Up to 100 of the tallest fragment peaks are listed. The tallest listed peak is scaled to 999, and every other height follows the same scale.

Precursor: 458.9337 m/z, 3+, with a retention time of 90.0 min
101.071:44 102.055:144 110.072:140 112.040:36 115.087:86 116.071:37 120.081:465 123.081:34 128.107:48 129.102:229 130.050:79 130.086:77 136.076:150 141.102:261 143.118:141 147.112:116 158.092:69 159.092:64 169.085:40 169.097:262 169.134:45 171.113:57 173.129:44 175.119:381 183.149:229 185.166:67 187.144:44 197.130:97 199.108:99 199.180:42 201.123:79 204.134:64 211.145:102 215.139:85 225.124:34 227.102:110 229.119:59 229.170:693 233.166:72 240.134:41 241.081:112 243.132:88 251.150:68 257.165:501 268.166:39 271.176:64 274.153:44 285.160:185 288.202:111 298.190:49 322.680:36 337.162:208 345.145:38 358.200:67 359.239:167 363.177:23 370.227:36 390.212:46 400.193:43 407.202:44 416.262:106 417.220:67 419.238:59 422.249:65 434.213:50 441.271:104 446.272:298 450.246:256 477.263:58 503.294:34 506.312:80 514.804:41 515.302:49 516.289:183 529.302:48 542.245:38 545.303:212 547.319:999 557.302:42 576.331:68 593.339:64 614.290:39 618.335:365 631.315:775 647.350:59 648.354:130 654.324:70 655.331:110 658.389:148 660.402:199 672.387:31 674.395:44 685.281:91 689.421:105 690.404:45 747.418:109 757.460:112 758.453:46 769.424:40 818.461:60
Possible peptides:
#1 AQHLPAPITSALR | 99%
Calculated mass: 1373.7779 Da
Error: +1.0 ppm
Share of listed intensity explained: 30%
Bonds covered: 10 of 12
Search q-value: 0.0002
Order not shown by the fragments: A1-H3
Peak annotations: 101.071 Imm-Q | 110.072 Imm-H | 158.092 y1-NH3+ | 169.085 b3++ | 175.119 y1+ | 271.176 y2-NH3+ | 274.153 b5++ | 288.202 y2+ | 337.162 b3+ | 358.200 b7++ | 359.239 y3+ | 370.227 y7-H2O++ | 419.238 HLPA internal | 422.249 a4+ | 446.272 y4+ | 450.246 b4+ | 529.302 y5-H2O+ | 547.319 y5+ | 618.335 b6+ | 660.402 y6+ | 757.460 y7+

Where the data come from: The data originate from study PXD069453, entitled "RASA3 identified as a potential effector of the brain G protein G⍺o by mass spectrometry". Organism(s): Mus musculus. Experimental condition: material: whole brain lysate immunoprecipitate; treatment: anti-Gαo IP, GDP; dose: 100 µM nucleotide; extract: gel plug in-gel tryptic digest. The protease used was trypsin. Acquisition was done on Q Exactive Plus.